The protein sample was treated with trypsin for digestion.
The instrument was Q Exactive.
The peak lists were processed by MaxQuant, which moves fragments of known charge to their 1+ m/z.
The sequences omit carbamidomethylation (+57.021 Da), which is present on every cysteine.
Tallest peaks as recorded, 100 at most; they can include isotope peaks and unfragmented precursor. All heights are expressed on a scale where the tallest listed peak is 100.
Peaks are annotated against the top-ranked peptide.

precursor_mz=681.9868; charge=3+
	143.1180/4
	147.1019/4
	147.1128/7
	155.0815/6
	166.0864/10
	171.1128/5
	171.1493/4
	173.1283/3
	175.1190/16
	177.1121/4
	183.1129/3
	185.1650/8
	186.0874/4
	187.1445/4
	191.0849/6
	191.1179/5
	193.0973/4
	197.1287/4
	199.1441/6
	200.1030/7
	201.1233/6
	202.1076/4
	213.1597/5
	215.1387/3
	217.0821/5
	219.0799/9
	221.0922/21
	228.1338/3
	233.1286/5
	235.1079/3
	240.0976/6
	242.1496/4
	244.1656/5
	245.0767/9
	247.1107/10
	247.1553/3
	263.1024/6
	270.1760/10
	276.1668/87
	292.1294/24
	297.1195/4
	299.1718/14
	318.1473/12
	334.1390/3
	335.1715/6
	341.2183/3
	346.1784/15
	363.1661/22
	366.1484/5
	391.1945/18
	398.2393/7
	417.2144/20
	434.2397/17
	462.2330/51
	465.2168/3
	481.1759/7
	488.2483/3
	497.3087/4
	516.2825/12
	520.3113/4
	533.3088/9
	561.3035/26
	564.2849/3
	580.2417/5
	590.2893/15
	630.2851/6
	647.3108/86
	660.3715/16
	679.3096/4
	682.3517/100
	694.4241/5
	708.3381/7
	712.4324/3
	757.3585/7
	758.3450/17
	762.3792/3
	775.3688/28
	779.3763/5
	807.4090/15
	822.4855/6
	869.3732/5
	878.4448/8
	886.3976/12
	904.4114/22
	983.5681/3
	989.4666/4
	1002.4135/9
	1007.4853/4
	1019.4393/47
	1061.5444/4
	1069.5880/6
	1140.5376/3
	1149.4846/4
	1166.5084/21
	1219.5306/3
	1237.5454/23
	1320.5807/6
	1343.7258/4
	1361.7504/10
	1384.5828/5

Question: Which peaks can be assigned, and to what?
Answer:
internal AV-CO: 143.1180
internal AV: 171.1128
internal VV-CO: 171.1493
y1: 175.1190
internal QG: 186.0874
internal M[+15.9949]A-CO: 191.0849
a2: 193.0973
internal VV: 199.1441
internal QA: 200.1030
internal DT: 217.0821
internal M[+15.9949]A: 219.0799
b2: 221.0922
internal FD-CO: 235.1079
internal AAV: 242.1496
internal DE: 245.0767
internal VM[+15.9949]: 247.1107
internal FD: 263.1024
y2: 276.1668
b3: 292.1294
internal GAAV: 299.1718
internal VM[+15.9949]A: 318.1473
internal AFD: 334.1390
a4: 335.1715
internal AAVV: 341.2183
internal VVM[+15.9949]: 346.1784
b4: 363.1661
internal M[+15.9949]AF: 366.1484
y3: 391.1945
internal VVM[+15.9949]A: 417.2144
a5: 434.2397
b5: 462.2330
internal VM[+15.9949]AF: 465.2168
internal M[+15.9949]AFD: 481.1759
a6: 533.3088
b6: 561.3035
y5: 590.2893
y6-NH3: 630.2851
y6: 647.3108
b7: 660.3715
y7-H2O: 757.3585
y7-NH3: 758.3450
y7: 775.3688
b8: 807.4090
b9: 878.4448
y8-H2O: 886.3976
y8: 904.4114
y9-NH3: 1002.4135
y9: 1019.4393
b11: 1140.5376
y10-NH3: 1149.4846
y10: 1166.5084
y11-H2O: 1219.5306
y11: 1237.5454
y12-CH4SO: 1320.5807
y12: 1384.5828

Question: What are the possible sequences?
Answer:
1. YGAAVVVM[+15.9949]AFDEQGQADTR (near certain)

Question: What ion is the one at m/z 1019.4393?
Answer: m/z 1019.4393 is assigned as y9, that is, the last 9 residues (DEQGQADTR), charge 1+.

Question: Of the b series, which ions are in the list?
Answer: b2, b3, b4, b5, b6, b7, b8, b9 and b11.